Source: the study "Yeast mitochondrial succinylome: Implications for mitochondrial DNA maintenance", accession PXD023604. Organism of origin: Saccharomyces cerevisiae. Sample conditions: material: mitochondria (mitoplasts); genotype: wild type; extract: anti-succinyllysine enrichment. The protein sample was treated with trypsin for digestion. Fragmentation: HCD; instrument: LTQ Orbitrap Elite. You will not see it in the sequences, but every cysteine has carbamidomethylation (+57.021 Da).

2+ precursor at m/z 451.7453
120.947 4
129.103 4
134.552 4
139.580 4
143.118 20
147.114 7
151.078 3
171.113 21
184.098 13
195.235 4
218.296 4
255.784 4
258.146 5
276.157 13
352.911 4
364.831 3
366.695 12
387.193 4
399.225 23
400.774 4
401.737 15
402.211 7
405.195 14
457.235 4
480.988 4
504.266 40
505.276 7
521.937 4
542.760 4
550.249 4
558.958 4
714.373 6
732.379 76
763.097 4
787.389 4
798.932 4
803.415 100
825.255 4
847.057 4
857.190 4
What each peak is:
mz,ion
129.103,y1-H2O
143.118,a2
147.114,y1
171.113,b2
258.146,y2-H2O
276.157,y2
366.695,y5++
387.193,y3-H2O
399.225,b3
402.211,y6++
405.195,y3
504.266,y4
714.373,y5-H2O
732.379,y5
803.415,y6
Putative peptide: VAK[+100.0160]VEEK (90%)
Modifications: succinylation on K3
Chemical formula: C39H67N9O15
Calculated monoisotopic mass: 901.4757 Da
Mass error: +0.4 ppm
Backbone bonds with an ion: 6 of 6
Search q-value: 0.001
From protein: Rotenone-insensitive NADH-ubiquinone oxidoreductase, mitochondrial (NDI1, P32340)
Protein positions: 306-312
Measured neutral mass: 901.476 Da
Peptide ends: one end was not made by the enzyme